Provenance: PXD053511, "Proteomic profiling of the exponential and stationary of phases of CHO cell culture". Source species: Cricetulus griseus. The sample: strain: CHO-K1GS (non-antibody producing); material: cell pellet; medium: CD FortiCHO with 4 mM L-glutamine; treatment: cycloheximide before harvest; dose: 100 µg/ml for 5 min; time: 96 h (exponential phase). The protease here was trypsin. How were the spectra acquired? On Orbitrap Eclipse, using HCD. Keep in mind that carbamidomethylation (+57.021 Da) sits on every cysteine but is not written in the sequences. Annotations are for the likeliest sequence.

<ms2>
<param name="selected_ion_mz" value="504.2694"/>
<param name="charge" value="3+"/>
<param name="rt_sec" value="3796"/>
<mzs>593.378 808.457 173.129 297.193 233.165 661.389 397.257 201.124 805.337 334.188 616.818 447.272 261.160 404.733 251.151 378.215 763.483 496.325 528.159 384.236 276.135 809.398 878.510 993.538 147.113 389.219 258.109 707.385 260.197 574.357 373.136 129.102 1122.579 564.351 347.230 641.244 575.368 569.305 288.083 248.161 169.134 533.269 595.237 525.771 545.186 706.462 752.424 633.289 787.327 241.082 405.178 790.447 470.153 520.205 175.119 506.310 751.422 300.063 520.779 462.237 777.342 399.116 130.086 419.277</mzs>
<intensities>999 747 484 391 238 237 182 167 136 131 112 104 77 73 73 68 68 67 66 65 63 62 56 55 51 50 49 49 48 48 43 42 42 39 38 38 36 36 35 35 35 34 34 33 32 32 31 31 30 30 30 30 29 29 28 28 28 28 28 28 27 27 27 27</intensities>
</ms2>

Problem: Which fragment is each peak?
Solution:
- y1 +K, 147.113
- y2 +L, 260.197
- y3 +H, 397.257
- y4 +V, 496.325
- y5 +P, 593.378
- y5++, 297.193
- y6 +I, 706.462
- y7 +G, 763.483
- y8 +N(+0.98), 878.510
- y9 +D, 993.538
- y10 +E, 1122.579
- b2 +LF, 261.160
- b3 +Q, 389.219
- b5 +ED, 633.289
- b7 +N(+0.98)G, 805.337
- y1-H2O, 129.102
- y1-NH3, 130.086
- y11-H2O++, 616.818
- b7-H2O, 787.327
- a2, 233.165
- a7, 777.342
- int(HL), 251.151
- int(QE), 258.109
- int(FQ), 276.135
- int(DN(+0.98)G), 288.083
- int(PVH), 334.188
- int(QED), 373.136
- int(FQE), 405.178
- int(IPVH), 447.272
- int(FQED), 520.205

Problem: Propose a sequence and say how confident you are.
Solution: LFQEDN(+0.98)GIPVHLK, secure

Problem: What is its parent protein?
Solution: Cytochrome c oxidase subunit 7A2, mitochondrial (LOC100767351, G3H0Q2), residues 34 to 46 (other genes whose proteins hold it: 1).

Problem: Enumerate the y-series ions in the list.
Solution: y1, y2, y3, y4, y5, y6, y7, y8, y9 and y10.

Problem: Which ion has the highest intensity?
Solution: The signal at m/z 593.378 corresponds to y5, namely the last 5 residues (PVHLK), charge 1+.